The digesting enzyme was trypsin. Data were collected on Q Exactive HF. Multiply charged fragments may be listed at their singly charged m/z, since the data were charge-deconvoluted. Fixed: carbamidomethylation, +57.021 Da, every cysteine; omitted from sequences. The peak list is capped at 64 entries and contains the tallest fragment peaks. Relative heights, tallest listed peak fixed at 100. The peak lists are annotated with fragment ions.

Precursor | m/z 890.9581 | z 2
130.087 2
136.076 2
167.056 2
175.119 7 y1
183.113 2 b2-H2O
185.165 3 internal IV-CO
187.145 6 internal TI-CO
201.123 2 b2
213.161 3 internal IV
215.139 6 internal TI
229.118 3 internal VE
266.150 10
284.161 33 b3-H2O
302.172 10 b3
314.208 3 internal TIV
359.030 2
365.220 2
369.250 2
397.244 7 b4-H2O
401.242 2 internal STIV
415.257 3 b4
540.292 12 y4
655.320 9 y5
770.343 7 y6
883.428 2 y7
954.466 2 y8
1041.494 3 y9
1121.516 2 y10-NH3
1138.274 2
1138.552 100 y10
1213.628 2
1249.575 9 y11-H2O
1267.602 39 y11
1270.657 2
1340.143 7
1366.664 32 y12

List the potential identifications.
1) LSTIVEPSAIDDFFAR (prob. 99%)

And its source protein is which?
Signal recognition particle subunit SRP14 (BJF96_g10031, A0A2J8BPJ6), residues 82 to 97.